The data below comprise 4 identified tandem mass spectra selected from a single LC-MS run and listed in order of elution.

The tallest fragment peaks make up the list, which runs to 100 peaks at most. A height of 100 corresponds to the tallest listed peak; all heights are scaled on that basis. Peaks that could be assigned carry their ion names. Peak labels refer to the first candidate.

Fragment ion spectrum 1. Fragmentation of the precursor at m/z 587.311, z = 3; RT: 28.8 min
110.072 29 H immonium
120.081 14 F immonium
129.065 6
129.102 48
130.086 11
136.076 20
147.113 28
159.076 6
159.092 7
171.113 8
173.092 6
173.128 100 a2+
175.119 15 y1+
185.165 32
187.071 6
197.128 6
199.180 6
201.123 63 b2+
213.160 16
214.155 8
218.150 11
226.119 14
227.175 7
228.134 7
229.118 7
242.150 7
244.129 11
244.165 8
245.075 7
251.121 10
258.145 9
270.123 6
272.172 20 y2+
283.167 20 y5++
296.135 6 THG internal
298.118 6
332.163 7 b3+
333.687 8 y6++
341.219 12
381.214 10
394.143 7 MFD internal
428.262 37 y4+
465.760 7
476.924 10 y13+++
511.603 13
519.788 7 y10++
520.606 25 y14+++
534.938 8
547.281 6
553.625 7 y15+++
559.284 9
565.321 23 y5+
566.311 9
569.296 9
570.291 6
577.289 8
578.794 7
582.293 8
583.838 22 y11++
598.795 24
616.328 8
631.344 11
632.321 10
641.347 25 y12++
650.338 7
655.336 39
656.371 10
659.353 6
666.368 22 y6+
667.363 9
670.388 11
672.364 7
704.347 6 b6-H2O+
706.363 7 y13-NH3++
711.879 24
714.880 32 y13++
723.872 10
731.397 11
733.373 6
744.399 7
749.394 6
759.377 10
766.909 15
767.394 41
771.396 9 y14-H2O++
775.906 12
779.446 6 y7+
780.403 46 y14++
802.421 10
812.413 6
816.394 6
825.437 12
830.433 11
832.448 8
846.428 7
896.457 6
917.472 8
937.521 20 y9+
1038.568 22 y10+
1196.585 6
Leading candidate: TVMFDKTGTITHGVPR
P(correct): 0.99
Also possible: -
Modifications: none
Precursor neutral mass: 1758.911 Da

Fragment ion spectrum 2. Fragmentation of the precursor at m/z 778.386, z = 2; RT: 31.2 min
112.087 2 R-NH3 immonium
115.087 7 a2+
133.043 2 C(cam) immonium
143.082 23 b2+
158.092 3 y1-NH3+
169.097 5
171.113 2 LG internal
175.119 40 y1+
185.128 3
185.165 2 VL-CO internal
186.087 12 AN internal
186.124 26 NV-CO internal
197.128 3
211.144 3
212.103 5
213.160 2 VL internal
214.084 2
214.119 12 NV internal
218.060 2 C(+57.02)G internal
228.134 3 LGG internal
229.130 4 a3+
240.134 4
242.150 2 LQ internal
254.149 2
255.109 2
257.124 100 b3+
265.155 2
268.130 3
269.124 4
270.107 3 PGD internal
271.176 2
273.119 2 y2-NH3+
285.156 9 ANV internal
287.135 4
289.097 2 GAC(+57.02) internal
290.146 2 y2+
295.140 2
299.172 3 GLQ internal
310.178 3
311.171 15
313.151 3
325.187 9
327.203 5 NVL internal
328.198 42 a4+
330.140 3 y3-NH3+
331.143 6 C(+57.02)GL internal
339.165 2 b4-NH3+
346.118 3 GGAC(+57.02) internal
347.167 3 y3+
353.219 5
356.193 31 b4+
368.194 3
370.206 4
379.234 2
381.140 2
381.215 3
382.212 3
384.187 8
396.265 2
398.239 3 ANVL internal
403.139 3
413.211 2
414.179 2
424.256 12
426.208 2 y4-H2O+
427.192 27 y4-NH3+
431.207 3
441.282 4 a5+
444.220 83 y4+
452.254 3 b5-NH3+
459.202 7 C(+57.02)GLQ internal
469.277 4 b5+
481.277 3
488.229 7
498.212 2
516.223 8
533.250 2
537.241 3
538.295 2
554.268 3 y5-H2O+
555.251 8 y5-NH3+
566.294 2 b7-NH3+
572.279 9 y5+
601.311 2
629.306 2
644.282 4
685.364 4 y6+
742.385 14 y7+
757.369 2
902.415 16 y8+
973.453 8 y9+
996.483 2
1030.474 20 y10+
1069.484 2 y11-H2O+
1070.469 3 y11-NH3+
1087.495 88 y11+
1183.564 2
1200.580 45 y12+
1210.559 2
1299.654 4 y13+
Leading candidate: AANVLGGAC(+57.02)GLQPGDR
P(correct): 0.99
Also possible: -
Modifications: carbamidomethylation on C9
Precursor neutral mass: 1554.757 Da

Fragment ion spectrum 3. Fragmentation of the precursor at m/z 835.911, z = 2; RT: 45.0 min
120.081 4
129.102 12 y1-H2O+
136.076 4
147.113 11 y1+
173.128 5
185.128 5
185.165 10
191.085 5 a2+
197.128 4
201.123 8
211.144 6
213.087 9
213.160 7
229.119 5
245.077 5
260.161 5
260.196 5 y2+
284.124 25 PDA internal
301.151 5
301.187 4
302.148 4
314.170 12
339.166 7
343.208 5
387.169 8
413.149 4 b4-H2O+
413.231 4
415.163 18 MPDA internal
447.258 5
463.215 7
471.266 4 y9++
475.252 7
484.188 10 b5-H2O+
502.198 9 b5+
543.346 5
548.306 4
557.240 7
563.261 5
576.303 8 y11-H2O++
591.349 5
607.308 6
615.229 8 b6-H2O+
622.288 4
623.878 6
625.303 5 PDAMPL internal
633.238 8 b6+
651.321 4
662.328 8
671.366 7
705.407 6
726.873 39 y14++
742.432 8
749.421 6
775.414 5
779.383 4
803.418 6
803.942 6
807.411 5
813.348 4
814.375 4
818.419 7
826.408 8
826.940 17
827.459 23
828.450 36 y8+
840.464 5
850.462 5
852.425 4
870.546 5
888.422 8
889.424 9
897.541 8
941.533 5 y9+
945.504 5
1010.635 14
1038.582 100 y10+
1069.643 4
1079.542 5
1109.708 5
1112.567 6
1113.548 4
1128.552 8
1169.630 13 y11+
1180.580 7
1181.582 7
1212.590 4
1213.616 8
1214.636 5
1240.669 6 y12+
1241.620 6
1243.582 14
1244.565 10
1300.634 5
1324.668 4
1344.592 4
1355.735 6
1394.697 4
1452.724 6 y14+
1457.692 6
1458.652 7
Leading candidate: SMPDAMPLPGVGEELK
P(correct): 0.99
Also possible: -
Modifications: none
Precursor neutral mass: 1669.807 Da

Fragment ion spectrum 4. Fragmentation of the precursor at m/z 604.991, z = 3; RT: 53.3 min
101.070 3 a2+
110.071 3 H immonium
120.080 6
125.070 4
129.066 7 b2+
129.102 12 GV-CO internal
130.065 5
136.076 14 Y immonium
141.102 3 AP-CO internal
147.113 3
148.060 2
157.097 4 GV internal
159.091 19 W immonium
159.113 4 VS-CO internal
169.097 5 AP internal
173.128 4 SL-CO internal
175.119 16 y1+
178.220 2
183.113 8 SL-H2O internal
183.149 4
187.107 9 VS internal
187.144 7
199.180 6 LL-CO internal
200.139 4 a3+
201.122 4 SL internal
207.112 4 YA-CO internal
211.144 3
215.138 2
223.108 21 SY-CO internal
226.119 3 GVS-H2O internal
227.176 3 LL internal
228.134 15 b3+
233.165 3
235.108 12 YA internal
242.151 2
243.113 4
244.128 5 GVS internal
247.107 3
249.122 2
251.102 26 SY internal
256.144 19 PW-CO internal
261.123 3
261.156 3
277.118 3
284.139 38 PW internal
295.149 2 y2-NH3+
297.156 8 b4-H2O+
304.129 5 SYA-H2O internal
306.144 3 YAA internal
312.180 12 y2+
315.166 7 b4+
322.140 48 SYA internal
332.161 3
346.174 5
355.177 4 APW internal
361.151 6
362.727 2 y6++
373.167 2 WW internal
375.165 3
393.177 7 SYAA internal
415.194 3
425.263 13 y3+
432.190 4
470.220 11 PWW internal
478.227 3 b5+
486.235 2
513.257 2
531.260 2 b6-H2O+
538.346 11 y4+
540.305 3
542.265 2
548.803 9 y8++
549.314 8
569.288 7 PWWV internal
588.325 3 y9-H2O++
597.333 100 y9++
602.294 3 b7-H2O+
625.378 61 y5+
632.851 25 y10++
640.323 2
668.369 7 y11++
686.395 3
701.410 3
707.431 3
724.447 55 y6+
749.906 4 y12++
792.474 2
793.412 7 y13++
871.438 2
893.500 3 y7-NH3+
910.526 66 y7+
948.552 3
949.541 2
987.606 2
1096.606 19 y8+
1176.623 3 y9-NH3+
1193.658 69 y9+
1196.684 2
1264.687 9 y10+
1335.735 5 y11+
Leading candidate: AGVSYAAPWWVSLLHR
P(correct): 0.99
Also possible: -
Modifications: none
Precursor neutral mass: 1811.951 Da

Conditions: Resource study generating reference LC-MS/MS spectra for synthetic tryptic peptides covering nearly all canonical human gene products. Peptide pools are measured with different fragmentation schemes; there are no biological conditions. Note that fragmentation was by HCD. Source: synthetic peptides.